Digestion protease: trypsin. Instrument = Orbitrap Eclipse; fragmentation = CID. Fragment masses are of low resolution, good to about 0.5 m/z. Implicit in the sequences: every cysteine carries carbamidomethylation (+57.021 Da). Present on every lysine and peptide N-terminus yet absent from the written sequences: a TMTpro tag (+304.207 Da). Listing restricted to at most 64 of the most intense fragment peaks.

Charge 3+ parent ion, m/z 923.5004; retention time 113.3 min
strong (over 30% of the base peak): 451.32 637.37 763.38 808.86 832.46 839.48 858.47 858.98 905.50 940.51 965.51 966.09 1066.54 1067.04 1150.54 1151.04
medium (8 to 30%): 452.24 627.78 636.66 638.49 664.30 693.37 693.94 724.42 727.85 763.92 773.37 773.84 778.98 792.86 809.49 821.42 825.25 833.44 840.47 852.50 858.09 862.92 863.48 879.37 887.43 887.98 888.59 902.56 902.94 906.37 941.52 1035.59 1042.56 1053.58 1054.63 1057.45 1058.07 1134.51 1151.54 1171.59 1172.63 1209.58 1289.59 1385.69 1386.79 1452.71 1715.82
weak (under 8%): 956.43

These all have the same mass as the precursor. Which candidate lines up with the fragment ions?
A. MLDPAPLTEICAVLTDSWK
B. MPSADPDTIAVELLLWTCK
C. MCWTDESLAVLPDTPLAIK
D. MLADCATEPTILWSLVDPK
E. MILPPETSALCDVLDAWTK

Answer A: MLDPAPLTEICAVLTDSWK.

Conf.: 99%
Fragment assignments:
y1 451.32
y2 637.37
y3 724.42
y4 839.48
y5 940.51
y6 1053.58
b3 664.30
b5 832.46
b7 1042.56
b10 1385.69
b10^2+ 693.37
b11^2+ 773.37
b12^2+ 808.86
b13 1715.82
b13^2+ 858.47
b15^2+ 965.51
b17^2+ 1066.54
y4-18 821.42
y6-18 1035.59
b15-18^2+ 956.43
b18-18^2+ 1150.54
y1 isotope 452.24
y2 isotope 638.49
b5 isotope 833.44
y4 isotope 840.47
y5 isotope 941.52
y6 isotope 1054.63
b10 isotope 1386.79